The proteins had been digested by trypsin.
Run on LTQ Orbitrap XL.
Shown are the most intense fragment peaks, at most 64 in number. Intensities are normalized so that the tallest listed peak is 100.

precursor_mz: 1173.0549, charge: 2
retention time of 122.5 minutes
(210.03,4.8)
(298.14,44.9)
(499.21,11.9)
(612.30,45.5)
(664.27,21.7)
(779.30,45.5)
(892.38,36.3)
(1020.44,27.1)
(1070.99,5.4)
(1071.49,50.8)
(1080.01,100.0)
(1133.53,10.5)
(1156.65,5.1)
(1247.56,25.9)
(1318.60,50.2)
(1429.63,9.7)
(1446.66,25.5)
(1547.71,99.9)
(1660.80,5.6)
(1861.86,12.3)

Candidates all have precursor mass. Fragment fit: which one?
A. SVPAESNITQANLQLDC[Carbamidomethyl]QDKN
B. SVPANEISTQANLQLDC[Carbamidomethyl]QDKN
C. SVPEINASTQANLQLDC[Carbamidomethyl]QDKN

Answer A: SVPAESNITQANLQLDC[Carbamidomethyl]QDKN. Per candidate, the matched b and y ions number 12 for A, 10 for B and 10 for C.

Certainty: 0.99
Fragment annotation: y(19)++ at 1080.01, y(13) at 1547.71, y(19)-NH3++ at 1071.49, y(11) at 1318.60, PAESNI internal at 612.30, y(6) at 779.30, PAE internal at 298.14, y(7) at 892.38, y(8) at 1020.44, y(10) at 1247.56, y(12) at 1446.66, y(5) at 664.27, y(16) at 1861.86, PAESN internal at 499.21, y(9) at 1133.53, y(12)-NH3 at 1429.63, y(14) at 1660.80, y(19)-H2O++ at 1070.99